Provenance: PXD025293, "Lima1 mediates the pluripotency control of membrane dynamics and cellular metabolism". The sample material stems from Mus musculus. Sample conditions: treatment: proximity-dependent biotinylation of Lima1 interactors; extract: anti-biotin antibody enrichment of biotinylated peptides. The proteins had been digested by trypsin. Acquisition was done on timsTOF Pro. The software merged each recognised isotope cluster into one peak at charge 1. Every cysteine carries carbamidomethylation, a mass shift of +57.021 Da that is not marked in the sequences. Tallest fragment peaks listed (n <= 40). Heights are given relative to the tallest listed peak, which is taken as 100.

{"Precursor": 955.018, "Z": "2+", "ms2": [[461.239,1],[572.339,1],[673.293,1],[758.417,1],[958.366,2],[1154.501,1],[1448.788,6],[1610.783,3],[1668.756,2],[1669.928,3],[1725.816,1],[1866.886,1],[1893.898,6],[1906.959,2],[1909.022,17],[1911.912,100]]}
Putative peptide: SPYIPPHAALCLEVTLK
P(correct): 0.60
Close rivals: HINKSPEHVLRHTQGR (prob. 0.15)
The evidence is split between these peptides.
Neutral mass: 1908.021 Da
Annotation (first sequence): precursor+ 1909.02 | y13+ 1448.79 | b4+ 461.24 | y5-NH3+ 572.34